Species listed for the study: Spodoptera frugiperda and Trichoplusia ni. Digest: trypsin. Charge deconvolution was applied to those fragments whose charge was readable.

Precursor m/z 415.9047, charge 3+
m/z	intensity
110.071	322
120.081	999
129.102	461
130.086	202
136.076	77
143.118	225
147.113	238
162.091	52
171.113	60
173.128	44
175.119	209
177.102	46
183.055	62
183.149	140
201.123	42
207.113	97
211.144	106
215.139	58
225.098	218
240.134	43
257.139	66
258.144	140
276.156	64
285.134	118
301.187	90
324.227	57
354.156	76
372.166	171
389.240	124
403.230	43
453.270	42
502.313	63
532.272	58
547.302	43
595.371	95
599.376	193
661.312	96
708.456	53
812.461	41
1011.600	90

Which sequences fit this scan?
1. FSHFKPILEK (confidence 99%)

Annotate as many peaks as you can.
120.081 = Imm-F, 129.102 = y1-H2O, 110.071 = Imm-H, 147.113 = y1, 225.098 = SH internal, 130.086 = y1-NH3, 599.376 = y5, 372.166 = b3, 183.149 = PI-CO internal, 258.144 = y2-H2O, 389.240 = y3, 285.134 = HF internal, 211.144 = PI internal, 207.113 = a2, 1011.600 = y8, 354.156 = b3-H2O, 257.139 = HF-CO internal, 276.156 = y2, 324.227 = PIL internal, 453.270 = PILE internal

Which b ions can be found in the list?
b3.

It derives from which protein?
HEAT repeat-containing protein 1 (LOC118273315, A0A9R0DAE5, Spodoptera frugiperda), residues 1107 to 1116 (shared; other genes: 2).

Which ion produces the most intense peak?
m/z 120.081: Imm-F, the immonium ion of phenylalanine.

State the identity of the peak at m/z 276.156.
That's y2 at m/z 276.156, in other words the last 2 residues (EK), charge 1+.